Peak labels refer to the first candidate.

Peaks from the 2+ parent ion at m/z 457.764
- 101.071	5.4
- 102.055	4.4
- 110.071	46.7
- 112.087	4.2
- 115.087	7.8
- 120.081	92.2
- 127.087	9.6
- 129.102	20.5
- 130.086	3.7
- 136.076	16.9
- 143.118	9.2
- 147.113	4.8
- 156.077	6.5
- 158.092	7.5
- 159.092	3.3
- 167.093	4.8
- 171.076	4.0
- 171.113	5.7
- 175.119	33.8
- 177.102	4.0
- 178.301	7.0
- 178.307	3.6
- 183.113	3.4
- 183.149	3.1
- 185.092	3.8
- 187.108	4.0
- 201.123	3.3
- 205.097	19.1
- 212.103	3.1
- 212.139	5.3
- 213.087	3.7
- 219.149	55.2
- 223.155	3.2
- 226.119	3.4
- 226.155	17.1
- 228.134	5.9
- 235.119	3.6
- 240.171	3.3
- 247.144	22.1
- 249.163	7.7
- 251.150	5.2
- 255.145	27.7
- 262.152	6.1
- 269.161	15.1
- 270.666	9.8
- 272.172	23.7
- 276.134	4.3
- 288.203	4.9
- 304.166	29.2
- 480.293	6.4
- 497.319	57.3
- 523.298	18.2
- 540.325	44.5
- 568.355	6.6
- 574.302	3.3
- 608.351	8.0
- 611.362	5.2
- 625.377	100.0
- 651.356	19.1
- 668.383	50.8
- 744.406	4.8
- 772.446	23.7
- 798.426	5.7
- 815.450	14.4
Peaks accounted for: 175.119 y1 +R, 272.172 y2 +P, 540.325 y4 +PK[Carbamyl], 270.666 y4 2+, 611.362 y5 +A, 668.383 y6 +G, 815.450 y7 +F, 247.144 b2 +VF, 304.166 b3 +G, 158.092 y1-NH3, 255.145 y2-NH3, 523.298 y4-NH3, 262.152 y4-NH3 2+, 651.356 y6-NH3, 798.426 y7-NH3, 219.149 a2, 177.102 int. FG-CO, 205.097 int. FG, 226.119 int. GAP, 269.161 int. PK[Carbamyl], 276.134 int. FGA, 112.087 Imm-R-NH3, 120.081 Imm-F
Peptide call: VFGAPK[Carbamyl]PR [fairly confident]
Molecular formula: C42H67N13O10
Theoretical neutral mass: 913.5134 Da
Bond coverage: 6 of 7
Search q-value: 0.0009
Species: Scylla paramamosain
Observed mass: 913.513 Da
Residues the ladder does not order: P5-K6

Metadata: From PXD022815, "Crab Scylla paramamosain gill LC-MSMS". Organism of origin: Scylla paramamosain. Proteolysis was carried out with trypsin. Fragment spectra were generated by HCD and measured on Orbitrap Fusion Lumos.